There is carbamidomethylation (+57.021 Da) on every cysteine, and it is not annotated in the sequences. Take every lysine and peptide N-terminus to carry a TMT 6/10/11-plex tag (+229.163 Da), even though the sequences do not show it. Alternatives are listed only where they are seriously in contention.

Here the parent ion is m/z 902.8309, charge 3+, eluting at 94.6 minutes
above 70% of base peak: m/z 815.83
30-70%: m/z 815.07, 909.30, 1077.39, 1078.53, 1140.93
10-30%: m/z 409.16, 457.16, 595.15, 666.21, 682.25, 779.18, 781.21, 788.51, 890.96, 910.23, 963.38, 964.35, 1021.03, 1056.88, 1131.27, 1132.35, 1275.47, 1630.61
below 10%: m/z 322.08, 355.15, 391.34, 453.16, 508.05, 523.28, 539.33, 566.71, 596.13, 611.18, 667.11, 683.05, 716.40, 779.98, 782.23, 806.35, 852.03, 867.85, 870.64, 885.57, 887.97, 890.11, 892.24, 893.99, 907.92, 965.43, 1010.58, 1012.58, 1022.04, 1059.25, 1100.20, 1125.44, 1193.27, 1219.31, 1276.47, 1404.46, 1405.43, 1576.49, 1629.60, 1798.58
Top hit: GAVPGAVQPAPGAEGSPAAILASVSFR
Confidence in the match: firm
Calculated mass: 2705.4704 Da
Mass error: +0.2 ppm
Share of listed intensity explained: 71%
From protein: Microtubule cross-linking factor 3 (Mtcl3, Q6NZL0)
Residues: 112-138
Species: Mus musculus
Measured neutral mass: 2705.471 Da
Order not shown by the fragments: G1-V3, P4-G5, P9-A10, P11-A13, G15-S16, P17-A18, F26-R27
Peak labels: y2 (322.08) | y3 (409.16) | b3 (457.16) | y4 (508.05) | b10++ (539.33) | y5 (595.15) | y5 13C (596.13) | b5 (611.18) | y6 (666.21) | b6 (682.25) | b6 13C (683.05) | b14++ (716.40) | y7 (779.18) | b7 (781.21) | b7 13C (782.23) | b16++ (788.51) | y17-H2O++ (806.35) | y17++ (815.83) | b19++ (907.92) | b8 (909.30) | b8 13C (910.23) | y9 (963.38) | b20++ (964.35) | b21++ (1021.03) | b22++ (1056.88) | b10 (1077.39) | b23++ (1100.20) | y24++ (1125.44) | y11 (1131.27) | b24-H2O++ (1140.93) | b25++ (1193.27) | y13 (1275.47) | y13 13C (1276.47) | y14 (1404.46) | y14 13C (1405.43) | y17 (1629.60)

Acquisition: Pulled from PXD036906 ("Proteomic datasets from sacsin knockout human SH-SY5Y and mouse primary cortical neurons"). The sample is from Mus musculus. The proteins were cleaved with trypsin. Precursor fragmentation: CID. Fragments were measured at unit resolution, so match them within 0.5 m/z.